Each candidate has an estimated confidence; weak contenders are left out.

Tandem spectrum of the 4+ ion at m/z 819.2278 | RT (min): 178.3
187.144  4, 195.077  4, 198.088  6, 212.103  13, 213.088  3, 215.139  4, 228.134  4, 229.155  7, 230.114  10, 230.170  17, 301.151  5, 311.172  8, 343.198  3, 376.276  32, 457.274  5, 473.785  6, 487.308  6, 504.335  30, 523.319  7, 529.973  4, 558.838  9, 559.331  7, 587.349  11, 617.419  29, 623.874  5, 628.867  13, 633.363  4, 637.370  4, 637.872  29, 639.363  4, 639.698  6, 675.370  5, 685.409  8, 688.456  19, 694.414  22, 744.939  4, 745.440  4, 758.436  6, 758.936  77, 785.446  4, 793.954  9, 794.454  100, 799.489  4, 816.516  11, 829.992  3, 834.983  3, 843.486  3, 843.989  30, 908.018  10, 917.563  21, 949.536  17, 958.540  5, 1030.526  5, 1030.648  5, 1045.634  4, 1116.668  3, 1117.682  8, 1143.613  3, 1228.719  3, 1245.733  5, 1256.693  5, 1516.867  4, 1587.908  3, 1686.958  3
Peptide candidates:
1. (tmt)-TK(tmt)EEVAGTLEAVQTIQSITQALQK(tmt) 0.99
Modified residues: a TMT 6/10/11-plex tag on the N-terminus, a TMT 6/10/11-plex tag on K2 and a TMT 6/10/11-plex tag on K24
Molecular formula: C135[13C]12H252N33[15N]3O46
Error: +0.6 ppm
Bonds covered: 20 of 23
Protein match: F-BAR domain only protein 2 (FCHO2, Q0JRZ9)
Location: 115-138
Species: Homo sapiens
Observed mass: 3272.882 Da
Fragment ions: 187.14 int TL-CO, 212.10 int QT-H2O, 215.14 int TL, 228.13 int VQ, 230.11 int QT, 230.17 cleaved tag, 301.15 int TQA, 343.20 int QTI, 376.28 y1, 473.79 b4++, 487.31 y2-NH3, 504.34 y2, 523.32 b5++, 558.84 b6++, 587.35 b7++, 617.42 y3, 628.87 b8-H2O++, 637.87 b8++, 685.41 b9-H2O++, 688.46 y4, 694.41 b9++, 758.94 b10++, 785.45 b11-H2O++, 794.45 b11++, 799.49 y5-NH3, 816.52 y5, 834.98 b12-H2O++, 843.99 b12++, 908.02 b13++, 917.56 y6, 949.54 b14-H2O++, 958.54 b14++, 1030.65 y7, 1045.63 b5, 1116.67 b6, 1117.68 y8, 1228.72 y9-NH3, 1245.73 y9, 1516.87 b10, 1587.91 b11, 1686.96 b12

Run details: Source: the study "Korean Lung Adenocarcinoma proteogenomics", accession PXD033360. Sample organism: Homo sapiens. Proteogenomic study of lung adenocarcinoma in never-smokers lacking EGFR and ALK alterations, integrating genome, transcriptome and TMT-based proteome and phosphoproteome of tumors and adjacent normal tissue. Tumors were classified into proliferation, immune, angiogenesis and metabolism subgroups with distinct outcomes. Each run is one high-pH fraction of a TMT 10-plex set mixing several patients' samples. Recorded for this sample: material: lung tissue; clinical group: never-smoker lung adenocarcinoma without EGFR or ALK alteration; extract: tryptic peptides, high-pH reversed-phase fraction, global proteome; fraction: 18. For digestion, trypsin was used. The mass spectrometer used was Q Exactive, with HCD as the fragmentation method.